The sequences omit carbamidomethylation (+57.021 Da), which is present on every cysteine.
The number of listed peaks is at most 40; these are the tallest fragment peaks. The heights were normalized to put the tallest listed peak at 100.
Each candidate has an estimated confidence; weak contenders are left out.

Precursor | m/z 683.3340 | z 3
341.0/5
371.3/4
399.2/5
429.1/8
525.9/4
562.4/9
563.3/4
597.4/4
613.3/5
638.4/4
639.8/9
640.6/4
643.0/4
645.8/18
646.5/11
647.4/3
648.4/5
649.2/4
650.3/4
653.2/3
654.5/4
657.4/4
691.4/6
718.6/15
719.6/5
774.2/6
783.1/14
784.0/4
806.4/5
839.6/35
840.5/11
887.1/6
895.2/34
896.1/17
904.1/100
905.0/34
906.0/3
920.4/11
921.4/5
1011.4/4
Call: LKELENCLKNDEYHSR - 0.99
Modified residues: only the fixed ones
Molecular formula: C86H138N26O30S
Monoisotopic mass: 2046.9793 Da
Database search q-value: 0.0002
Organism: Trypanosoma cruzi
Observed mass: 2046.980 Da
Stretches of unproven order: N6-K9, H14-R16
Peak annotations: 371.3 b3 | 399.2 y3 | 562.4 y4 | 563.3 y4 iso1 | 613.3 b5 | 639.8 y15-H2O^3+ | 645.8 y15^3+ | 691.4 y5 | 718.6 y11^2+ | 783.1 y12^2+ | 806.4 y6 | 839.6 y13^2+ | 895.2 y14-H2O^2+ | 904.1 y14^2+ | 920.4 y7 | 921.4 y7 iso1

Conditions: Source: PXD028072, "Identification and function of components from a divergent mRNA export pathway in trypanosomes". Sample species: Trypanosoma cruzi Dm28c. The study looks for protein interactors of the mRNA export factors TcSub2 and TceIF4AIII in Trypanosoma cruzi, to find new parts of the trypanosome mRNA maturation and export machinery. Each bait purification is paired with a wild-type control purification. Digestion enzyme: trypsin. MS instrument: LTQ Orbitrap XL ETD. Fragments were measured at unit resolution, so match them within 0.5 m/z.